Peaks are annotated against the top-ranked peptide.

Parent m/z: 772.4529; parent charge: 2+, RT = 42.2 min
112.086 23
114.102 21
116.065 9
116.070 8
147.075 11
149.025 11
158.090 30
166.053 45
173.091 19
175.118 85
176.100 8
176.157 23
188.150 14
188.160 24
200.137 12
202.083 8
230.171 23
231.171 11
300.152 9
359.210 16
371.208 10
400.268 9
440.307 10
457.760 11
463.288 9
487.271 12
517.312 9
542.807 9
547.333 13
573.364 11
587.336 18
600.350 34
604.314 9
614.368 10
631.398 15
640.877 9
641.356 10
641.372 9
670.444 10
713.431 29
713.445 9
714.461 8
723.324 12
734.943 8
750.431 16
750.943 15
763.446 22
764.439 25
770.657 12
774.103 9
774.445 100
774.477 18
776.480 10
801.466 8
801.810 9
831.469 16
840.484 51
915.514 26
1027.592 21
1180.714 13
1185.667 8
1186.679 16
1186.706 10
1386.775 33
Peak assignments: y1 175.118, b3 600.350, y1-NH3 158.090, Imm-R-NH3 112.086, tag ion 230.171, precursor-H2O²⁺ 763.446, b7 1027.592, y8 831.469, b1 359.210, b2 487.271, b4 713.445, y5 517.312, b9 1185.667
Ranking:
1) [TMT6plex]-EQLLSNLGTIAR (secure)
Elemental formula: C64[13C]4H119N18[15N]O21
Theoretical neutral mass: 1542.8932 Da
Precursor mass error: -1.3 ppm
Bond coverage: 7 of 11
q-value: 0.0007
Precursor neutral mass: 1542.891 Da

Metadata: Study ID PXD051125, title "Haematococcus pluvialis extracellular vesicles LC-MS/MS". Sample conditions: organism: Haematococcus pluvialis; material: extracellular vesicles from culture medium; treatment: high light (350 µmol/m2/s) and sodium acetate (45 mM) stress; extract: exosome protein extraction kit, tryptic peptides; method: TMT labelling, HPLC fractionation, LC-MS/MS. Digested with trypsin.